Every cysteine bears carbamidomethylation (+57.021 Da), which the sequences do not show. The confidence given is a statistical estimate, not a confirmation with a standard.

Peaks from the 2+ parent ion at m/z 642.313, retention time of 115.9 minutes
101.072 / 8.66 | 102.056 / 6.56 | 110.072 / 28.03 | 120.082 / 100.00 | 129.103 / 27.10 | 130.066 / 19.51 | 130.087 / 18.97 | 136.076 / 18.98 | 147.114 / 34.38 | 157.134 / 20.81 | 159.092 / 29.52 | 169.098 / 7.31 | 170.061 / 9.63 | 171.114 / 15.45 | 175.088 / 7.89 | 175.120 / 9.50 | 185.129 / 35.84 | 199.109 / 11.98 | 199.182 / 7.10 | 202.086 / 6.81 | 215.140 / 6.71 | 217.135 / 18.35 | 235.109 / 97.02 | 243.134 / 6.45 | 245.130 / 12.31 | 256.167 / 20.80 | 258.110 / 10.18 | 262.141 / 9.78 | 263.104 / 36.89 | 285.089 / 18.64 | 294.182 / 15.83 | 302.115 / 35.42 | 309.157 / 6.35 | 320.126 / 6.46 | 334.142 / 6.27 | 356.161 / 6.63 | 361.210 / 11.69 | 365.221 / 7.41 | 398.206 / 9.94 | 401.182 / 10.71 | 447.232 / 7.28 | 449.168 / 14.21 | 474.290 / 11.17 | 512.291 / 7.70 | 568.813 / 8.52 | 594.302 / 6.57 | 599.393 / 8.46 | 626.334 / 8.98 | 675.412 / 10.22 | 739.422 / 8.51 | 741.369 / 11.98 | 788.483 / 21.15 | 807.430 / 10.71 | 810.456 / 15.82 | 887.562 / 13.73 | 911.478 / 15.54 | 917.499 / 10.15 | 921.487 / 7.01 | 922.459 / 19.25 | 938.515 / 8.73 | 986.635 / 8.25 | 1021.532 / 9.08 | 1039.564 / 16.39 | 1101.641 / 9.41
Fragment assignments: 147.114: y1; 262.141: y2; 361.210: y3; 474.290: y4; 807.430: y7; 922.459: y8; 1021.532: y9; 263.104: b2; 129.103: y1-H2O; 130.087: y1-NH3; 235.109: a2; 320.126: DGF internal; 334.142: GFE internal; 449.168: DGFE internal; 102.056: immonium E; 120.082: immonium F
Call: DFVDGFEIVDK
Probability correct: 99%
PTMs: none
Calculated mass: 1282.6081 Da
Explained intensity: 40%
Cleavages seen: 7 of 10
Protein match: Dao1p (DAO1, A0A1D8PD33)
Residues whose order the peaks leave open: D1-F2, G5-E7

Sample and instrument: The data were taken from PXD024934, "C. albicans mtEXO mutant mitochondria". Species of origin: Candida albicans. Sample conditions: material: isolated mitochondria; extract: FASP trypsin digest. Digest: trypsin. Data were collected with HCD fragmentation on LTQ Orbitrap Elite.